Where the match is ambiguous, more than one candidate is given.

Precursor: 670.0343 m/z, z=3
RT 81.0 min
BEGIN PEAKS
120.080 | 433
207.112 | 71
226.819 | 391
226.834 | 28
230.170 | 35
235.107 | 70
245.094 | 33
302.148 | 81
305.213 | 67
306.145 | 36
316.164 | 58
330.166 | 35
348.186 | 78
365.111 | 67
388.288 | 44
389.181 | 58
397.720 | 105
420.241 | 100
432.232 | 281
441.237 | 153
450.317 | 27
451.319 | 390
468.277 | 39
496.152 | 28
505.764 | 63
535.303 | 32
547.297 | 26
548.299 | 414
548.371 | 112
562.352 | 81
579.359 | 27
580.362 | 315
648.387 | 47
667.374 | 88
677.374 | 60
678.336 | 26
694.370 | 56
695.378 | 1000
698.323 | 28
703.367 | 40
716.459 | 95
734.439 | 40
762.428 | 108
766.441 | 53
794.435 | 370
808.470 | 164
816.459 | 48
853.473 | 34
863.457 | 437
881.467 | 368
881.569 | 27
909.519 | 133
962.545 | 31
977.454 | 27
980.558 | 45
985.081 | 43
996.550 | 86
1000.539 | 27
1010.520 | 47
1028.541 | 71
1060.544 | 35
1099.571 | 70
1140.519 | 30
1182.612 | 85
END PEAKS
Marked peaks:
120.080	imm(F)
207.112	internal SF-CO
235.107	internal SF
305.213	cleaved tag
306.145	internal SFA
330.166	internal TLD
420.241	b1
451.319	y1
548.299	b2
562.352	y2-H2O
580.362	y2
667.374	a3
677.374	y3-H2O
678.336	b3-NH3
766.441	a4
794.435	b4
808.470	y4
853.473	a5
863.457	b5-H2O
881.467	b5
909.519	y5
962.545	y6-H2O
980.558	y6
1000.539	a6
1010.520	b6-H2O
1028.541	b6
1099.571	b7
1182.612	b8-H2O
Call: [+304.2071]-DQFVSFATLDEK[+304.2071], 0.99
Intensity explained: 54%; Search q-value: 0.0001; From protein: Coenzyme A biosynthesis bifunctional protein CoaBC (dfp, Q6MHI1); Position in protein: 252-263; Taxon: Bdellovibrio bacteriovorus; Observed mass: 2007.081 Da

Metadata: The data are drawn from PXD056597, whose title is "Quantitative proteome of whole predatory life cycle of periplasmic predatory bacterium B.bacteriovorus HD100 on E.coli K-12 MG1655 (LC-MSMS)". Source organism: Bdellovibrio bacteriovorus HD100. Experimental condition: strain: HD100 and K-12 MG1655; material: cell pellet; genotype: wild type; medium: Ca/HEPES buffer. The proteins were cleaved with trypsin. The measurements were made on Orbitrap Fusion Lumos.